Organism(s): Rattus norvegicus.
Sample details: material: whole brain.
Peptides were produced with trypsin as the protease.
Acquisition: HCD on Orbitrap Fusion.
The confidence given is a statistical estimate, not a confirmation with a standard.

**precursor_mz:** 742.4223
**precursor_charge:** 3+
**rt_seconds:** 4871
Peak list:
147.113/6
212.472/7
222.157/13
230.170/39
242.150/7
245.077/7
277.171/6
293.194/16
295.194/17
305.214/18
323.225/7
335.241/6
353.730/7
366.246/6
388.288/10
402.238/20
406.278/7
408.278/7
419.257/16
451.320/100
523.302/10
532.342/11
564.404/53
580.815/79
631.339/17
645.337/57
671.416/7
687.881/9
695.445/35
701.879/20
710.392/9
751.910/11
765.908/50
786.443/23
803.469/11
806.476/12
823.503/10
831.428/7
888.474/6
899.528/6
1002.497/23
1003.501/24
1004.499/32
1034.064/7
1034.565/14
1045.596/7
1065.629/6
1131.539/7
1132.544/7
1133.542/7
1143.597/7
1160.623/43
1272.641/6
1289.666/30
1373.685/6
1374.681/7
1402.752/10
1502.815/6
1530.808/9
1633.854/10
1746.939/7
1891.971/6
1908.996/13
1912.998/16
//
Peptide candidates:
* [+304.2071]-NIRDLEDEIQMLK[+304.2071]	confident
Modified residues: a TMTpro tag on the N-terminus and a TMTpro tag on K13 | Formula: C84[13C]14H167N21[15N]4O30S | Matched intensity: 63%
Labelled peaks:
451.320 y(1)
564.404 y(2)
695.445 y(3)
823.503 y(4)
1065.629 y(6)
419.257 b(1)
532.342 b(2)
803.469 b(4)
402.238 b(4)++
1045.596 b(6)
523.302 b(6)++
1160.623 b(7)
580.815 b(7)++
1289.666 b(8)
645.337 b(8)++
1402.752 b(9)
701.879 b(9)++
1530.808 b(10)
765.908 b(10)++
831.428 b(11)++
806.476 y(4)-NH3
671.416 b(3)-NH3
786.443 b(4)-NH3
899.528 b(5)-NH3
1143.597 b(7)-NH3
1272.641 b(8)-NH3
1502.815 a(10)
242.150 internal IQ
245.077 internal ED
305.214 whole tag